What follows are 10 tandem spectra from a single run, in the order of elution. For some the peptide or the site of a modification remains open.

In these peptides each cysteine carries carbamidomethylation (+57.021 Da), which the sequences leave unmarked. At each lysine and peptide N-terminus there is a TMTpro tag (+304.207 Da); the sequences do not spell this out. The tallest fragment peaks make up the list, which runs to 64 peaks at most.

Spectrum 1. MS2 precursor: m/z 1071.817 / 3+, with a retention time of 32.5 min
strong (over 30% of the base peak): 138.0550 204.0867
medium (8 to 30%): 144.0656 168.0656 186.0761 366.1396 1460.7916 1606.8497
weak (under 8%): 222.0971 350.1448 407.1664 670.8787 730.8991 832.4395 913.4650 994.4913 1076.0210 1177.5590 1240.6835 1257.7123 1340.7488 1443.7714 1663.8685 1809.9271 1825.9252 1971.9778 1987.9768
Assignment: unassigned
Measured neutral mass: 3212.429 Da

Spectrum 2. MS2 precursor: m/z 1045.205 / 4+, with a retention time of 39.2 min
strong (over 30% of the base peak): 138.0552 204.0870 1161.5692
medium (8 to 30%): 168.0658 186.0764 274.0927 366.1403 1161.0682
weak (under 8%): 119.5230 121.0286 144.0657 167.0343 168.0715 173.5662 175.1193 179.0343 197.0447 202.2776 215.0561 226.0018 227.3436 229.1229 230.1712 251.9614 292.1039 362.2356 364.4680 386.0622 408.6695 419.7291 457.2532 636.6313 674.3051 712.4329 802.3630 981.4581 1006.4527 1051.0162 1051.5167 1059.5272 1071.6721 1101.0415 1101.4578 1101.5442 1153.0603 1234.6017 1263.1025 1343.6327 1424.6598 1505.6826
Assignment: GPPGVNGTQGFQGCPGQR carrying about 2060 Da of N-glycan of unsettled composition
Certainty: very likely, 90%
Measured neutral mass: 4176.791 Da
Marked peaks:
  138.0552 HexNAc fragment
  144.0657 HexNAc fragment
  168.0658 HexNAc-2H2O
  175.1193 y1
  186.0764 HexNAc-H2O
  204.0870 HexNAc
  274.0927 NeuAc-H2O
  292.1039 NeuAc
  362.2356 b1
  366.1403 HexHexNAc
  457.2532 y4
  674.3051 y6
  712.4329 b5
  802.3630 y7
  1006.4527 y9
  1059.5272 Y0 2+
  1161.0682 Y1 2+
  1161.5692 Y1 2+ isotope
  1343.6327 Y3 2+
  1424.6598 Y4 2+
  1505.6826 y14

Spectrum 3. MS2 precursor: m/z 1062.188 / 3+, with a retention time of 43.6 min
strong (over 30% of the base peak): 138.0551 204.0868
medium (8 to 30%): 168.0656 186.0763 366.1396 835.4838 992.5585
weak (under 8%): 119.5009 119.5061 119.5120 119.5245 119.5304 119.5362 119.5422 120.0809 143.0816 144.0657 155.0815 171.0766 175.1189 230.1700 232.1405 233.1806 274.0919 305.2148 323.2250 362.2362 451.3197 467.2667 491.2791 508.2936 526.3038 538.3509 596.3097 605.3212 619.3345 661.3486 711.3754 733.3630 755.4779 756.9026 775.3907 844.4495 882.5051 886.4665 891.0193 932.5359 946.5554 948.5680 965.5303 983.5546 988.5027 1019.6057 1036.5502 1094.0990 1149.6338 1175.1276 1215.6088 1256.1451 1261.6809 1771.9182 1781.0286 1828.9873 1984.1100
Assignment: NETLALPAESK, glycosylated (about 1404 Da of glycan, composition uncertain)
Certainty: very likely, 90%
Measured neutral mass: 3183.542 Da
Marked peaks:
  138.0551 HexNAc fragment
  144.0657 HexNAc fragment
  168.0656 HexNAc-2H2O
  186.0763 HexNAc-H2O
  204.0868 HexNAc
  305.2148 intact tag
  366.1396 HexHexNAc
  451.3197 y1
  538.3509 y2
  835.4838 y5
  891.0193 Y0 2+
  946.5554 b6
  948.5680 y6
  992.5585 Y1 2+
  1019.6057 y7
  1094.0990 Y2 2+
  1175.1276 Y3 2+
  1256.1451 Y4 2+
  1781.0286 Y0
  1984.1100 Y1

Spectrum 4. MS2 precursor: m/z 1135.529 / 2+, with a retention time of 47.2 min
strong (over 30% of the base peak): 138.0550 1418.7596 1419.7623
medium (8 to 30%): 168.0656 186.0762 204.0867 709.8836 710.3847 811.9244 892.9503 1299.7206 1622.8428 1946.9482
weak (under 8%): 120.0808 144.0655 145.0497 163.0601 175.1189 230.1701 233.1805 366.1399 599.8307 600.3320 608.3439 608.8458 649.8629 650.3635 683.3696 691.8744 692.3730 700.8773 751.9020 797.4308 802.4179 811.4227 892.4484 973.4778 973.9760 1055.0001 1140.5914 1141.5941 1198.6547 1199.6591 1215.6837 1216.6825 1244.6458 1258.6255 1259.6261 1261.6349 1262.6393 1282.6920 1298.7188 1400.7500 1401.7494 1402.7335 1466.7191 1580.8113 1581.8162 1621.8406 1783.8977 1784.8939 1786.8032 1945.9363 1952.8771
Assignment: N(HexNAc2Hex4)GSLFAFR
Certainty: very likely, 90%
Mods: an N-glycan of composition HexNAc2Hex4 on N1
Molecular formula: C90[13C]7H153N15[15N]2O44
Monoisotopic mass: 2269.0433 Da
Backbone bonds with an ion: 2 of 7
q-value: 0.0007
Measured neutral mass: 2269.043 Da
Marked peaks:
  120.0808 immonium F
  138.0550 HexNAc fragment
  144.0655 HexNAc fragment
  168.0656 HexNAc-2H2O
  175.1189 y1
  186.0762 HexNAc-H2O
  204.0867 HexNAc
  366.1399 HexHexNAc
  608.3439 Y0 2+
  709.8836 Y1 2+
  710.3847 Y1 2+ isotope
  797.4308 y7
  811.4227 Y2 2+
  892.4484 Y3 2+
  973.4778 Y4 2+
  1215.6837 Y0
  1216.6825 Y0 isotope
  1418.7596 Y1
  1419.7623 Y1 isotope
  1621.8406 Y2
  1783.8977 Y3
  1945.9363 Y4

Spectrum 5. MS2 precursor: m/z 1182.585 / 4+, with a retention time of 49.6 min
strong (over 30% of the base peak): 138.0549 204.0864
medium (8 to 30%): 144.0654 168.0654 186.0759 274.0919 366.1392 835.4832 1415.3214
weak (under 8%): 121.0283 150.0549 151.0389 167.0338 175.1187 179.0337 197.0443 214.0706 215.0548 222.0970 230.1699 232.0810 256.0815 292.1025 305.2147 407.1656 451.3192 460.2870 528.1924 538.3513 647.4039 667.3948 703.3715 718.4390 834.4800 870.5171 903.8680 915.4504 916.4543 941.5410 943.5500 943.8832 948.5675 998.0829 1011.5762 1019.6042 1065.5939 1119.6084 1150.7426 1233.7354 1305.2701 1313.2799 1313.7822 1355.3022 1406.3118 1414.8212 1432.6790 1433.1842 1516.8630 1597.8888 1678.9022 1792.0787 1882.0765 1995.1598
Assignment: TQLAKNETLALPAESK carrying about 2101 Da of N-glycan of unsettled composition
Certainty: very likely, 90%
Measured neutral mass: 4726.311 Da
Marked peaks:
  138.0549 HexNAc fragment
  144.0654 HexNAc fragment
  168.0654 HexNAc-2H2O
  186.0759 HexNAc-H2O
  204.0864 HexNAc
  274.0919 NeuAc-H2O
  292.1025 NeuAc
  305.2147 intact tag
  366.1392 HexHexNAc
  451.3192 y1
  528.1924 Hex2HexNAc
  538.3513 y2
  647.4039 b3
  667.3948 y3
  718.4390 b4
  835.4832 y5
  943.8832 Y1 3+
  948.5675 y6
  1011.5762 Y2 3+
  1019.6042 y7
  1065.5939 Y3 3+
  1119.6084 Y4 3+
  1150.7426 b5
  1233.7354 y9
  1313.7822 Y0 2+
  1415.3214 Y1 2+
  1516.8630 Y2 2+
  1597.8888 Y3 2+
  1678.9022 Y4 2+
  1792.0787 b11

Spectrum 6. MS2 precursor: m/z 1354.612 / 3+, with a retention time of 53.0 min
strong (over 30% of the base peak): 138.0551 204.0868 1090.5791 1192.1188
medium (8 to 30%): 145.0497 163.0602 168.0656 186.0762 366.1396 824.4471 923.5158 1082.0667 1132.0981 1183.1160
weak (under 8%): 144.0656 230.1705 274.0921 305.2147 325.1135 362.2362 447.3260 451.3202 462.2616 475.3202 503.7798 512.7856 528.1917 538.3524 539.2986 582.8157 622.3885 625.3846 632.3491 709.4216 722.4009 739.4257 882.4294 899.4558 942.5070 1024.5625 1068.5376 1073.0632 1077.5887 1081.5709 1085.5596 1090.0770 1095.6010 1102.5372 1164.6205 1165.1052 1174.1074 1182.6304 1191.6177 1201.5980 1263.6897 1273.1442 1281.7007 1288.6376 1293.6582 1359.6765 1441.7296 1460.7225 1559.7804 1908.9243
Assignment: GIFSDVTASVCNSSK plus an N-glycan near 1882 Da; its composition is open
Certainty: very likely, 90%
Measured neutral mass: 4060.814 Da
Marked peaks:
  138.0551 HexNAc fragment
  144.0656 HexNAc fragment
  168.0656 HexNAc-2H2O
  186.0762 HexNAc-H2O
  204.0868 HexNAc
  274.0921 NeuAc-H2O
  305.2147 intact tag
  362.2362 b1
  366.1396 HexHexNAc
  447.3260 a2
  451.3202 y1
  475.3202 b2
  528.1917 Hex2HexNAc
  538.3524 y2
  622.3885 b3
  625.3846 y3
  709.4216 b4
  722.4009 y4-NH3
  739.4257 y4
  824.4471 b5
  882.4294 y5-NH3
  899.4558 y5
  923.5158 b6
  1024.5625 b7
  1068.5376 y7-NH3
  1077.5887 b8-H2O
  1085.5596 y7
  1090.5791 Y0 2+
  1095.6010 b8
  1164.6205 b9-H2O
  1182.6304 b9
  1192.1188 Y1 2+
  1263.6897 b10-H2O
  1281.7007 b10
  1293.6582 Y2 2+
  1441.7296 b11

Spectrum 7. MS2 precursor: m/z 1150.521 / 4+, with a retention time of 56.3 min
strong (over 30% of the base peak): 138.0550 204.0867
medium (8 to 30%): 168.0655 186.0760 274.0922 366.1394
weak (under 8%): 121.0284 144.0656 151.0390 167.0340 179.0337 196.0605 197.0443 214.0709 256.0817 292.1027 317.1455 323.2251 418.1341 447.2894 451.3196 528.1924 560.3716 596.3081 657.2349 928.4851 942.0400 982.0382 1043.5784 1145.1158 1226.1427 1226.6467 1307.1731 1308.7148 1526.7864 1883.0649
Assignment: AAIPSALDTNSSK with an N-glycan of about 2716 Da, composition not settled
Certainty: very likely, 90%
Measured neutral mass: 4598.055 Da
Marked peaks:
  138.0550 HexNAc fragment
  144.0656 HexNAc fragment
  168.0655 HexNAc-2H2O
  186.0760 HexNAc-H2O
  204.0867 HexNAc
  274.0922 NeuAc-H2O
  292.1027 NeuAc
  366.1394 HexHexNAc
  447.2894 b2
  451.3196 y1
  528.1924 Hex2HexNAc
  560.3716 b3
  657.2349 HexHexNAcNeuAc
  942.0400 Y0 2+
  1043.5784 Y1 2+
  1145.1158 Y2 2+
  1226.1427 Y3 2+
  1226.6467 y9
  1307.1731 Y4 2+
  1883.0649 Y0

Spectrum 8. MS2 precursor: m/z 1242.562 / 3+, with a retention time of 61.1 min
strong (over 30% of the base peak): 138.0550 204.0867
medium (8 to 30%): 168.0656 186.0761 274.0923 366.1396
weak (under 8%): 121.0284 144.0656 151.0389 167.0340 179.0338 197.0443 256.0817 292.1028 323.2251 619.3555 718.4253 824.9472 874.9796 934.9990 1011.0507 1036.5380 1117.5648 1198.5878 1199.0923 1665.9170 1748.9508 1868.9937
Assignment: no confident match
Measured neutral mass: 3724.664 Da

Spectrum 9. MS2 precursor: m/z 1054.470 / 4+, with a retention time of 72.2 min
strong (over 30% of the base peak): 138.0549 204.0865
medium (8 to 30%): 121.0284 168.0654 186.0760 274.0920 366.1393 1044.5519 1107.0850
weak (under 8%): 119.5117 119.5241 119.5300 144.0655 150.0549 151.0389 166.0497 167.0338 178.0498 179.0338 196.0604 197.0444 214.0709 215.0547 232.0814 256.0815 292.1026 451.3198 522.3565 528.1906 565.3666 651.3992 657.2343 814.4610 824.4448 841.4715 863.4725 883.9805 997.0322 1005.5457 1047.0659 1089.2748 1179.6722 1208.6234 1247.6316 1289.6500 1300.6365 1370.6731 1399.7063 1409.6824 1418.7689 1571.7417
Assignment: FLN(HexNAc4Hex5NeuAc2)DTMAVYEAK
Certainty: very likely, 90%
Mods: an N-glycan of composition HexNAc4Hex5NeuAc2 on N3
Molecular formula: C163[13C]14H282N22[15N]4O87S
Monoisotopic mass: 4213.8513 Da
Backbone bonds with an ion: 5 of 11
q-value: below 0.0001
Measured neutral mass: 4213.851 Da
Marked peaks:
  138.0549 HexNAc fragment
  144.0655 HexNAc fragment
  168.0654 HexNAc-2H2O
  186.0760 HexNAc-H2O
  204.0865 HexNAc
  274.0920 NeuAc-H2O
  292.1026 NeuAc
  366.1393 HexHexNAc
  451.3198 y1
  522.3565 y2
  528.1906 Hex2HexNAc
  565.3666 b2
  651.3992 y3
  657.2343 HexHexNAcNeuAc
  814.4610 y4
  1005.5457 Y0 2+
  1107.0850 Y1 2+
  1208.6234 Y2 2+
  1289.6500 Y3 2+
  1370.6731 Y4 2+

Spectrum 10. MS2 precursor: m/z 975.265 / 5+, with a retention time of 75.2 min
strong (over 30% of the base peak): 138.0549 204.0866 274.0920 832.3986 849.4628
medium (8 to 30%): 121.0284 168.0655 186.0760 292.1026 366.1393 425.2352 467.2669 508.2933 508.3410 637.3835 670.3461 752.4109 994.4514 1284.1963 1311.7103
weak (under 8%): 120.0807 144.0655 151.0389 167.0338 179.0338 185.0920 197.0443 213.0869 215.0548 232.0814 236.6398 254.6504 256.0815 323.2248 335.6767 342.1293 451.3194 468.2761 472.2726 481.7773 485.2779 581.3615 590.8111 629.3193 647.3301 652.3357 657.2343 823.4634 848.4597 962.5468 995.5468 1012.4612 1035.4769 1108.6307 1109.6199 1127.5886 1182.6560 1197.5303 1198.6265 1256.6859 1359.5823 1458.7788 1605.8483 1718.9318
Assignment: YLGNATAIFFLPDEGK with an N-glycan of about 2508 Da, composition not settled
Certainty: very likely, 90%
Measured neutral mass: 4871.289 Da
Marked peaks:
  120.0807 immonium F
  138.0549 HexNAc fragment
  144.0655 HexNAc fragment
  168.0655 HexNAc-2H2O
  185.0920 int PD-CO
  186.0760 HexNAc-H2O
  204.0866 HexNAc
  213.0869 int PD
  342.1293 int PDE
  366.1393 HexHexNAc
  425.2352 y5 2+
  451.3194 y1
  468.2761 b1
  481.7773 y6 2+
  508.3410 y2
  581.3615 b2
  637.3835 y3
  752.4109 y4
  823.4634 b5
  849.4628 y5
  962.5468 y6
  995.5468 b7
  1108.6307 b8
  1109.6199 y7
  1182.6560 Y0 2+
  1256.6859 y8
  1284.1963 Y1 2+

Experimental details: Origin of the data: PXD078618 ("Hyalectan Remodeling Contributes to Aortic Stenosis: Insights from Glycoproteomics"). Species of origin: Homo sapiens. Guanidine HCl extracts of valve leaflets; reduction, alkylation, trypsin/LysC digestion, C18 cleanup, TMTpro 16plex labelling, HILIC-Z glycopeptide enrichment into 16 fractions; nanoLC C18 on Orbitrap Ascend with HCD-alt-EThcD. Recorded for this sample: material: aortic valve leaflet; extract: guanidine HCl extract, glycopeptide enriched (HILIC-Z); multiplexed groups: control valve, noncalcified and calcified regions of diseased valve, pooled reference. Protease used: trypsin. The instrument was Orbitrap Ascend, and the fragmentation method was HCD.